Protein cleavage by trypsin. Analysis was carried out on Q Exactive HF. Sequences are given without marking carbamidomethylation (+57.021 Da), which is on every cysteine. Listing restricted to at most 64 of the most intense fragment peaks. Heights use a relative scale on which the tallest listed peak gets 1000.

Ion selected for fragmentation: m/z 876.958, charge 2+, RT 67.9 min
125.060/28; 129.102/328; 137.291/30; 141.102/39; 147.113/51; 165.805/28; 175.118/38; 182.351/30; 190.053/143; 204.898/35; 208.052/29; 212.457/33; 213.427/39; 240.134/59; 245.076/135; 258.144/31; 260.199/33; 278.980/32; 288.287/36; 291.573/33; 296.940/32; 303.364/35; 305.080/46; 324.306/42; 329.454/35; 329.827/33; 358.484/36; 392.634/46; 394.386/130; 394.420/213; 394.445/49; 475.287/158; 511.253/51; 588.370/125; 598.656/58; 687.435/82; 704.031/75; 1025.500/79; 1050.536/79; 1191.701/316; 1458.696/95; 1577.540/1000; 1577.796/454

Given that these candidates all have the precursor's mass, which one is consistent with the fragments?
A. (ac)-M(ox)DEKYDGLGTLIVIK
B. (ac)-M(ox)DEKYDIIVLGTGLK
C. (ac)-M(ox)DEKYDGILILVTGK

Result: B, (ac)-M(ox)DEKYDIIVLGTGLK.

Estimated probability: 99%
Fragment matches: 129.102 y1-H2O, 147.113 y1, 190.053 b1, 260.199 y2, 305.080 b2, 475.287 y5, 588.370 y6, 687.435 y7, 1191.701 y11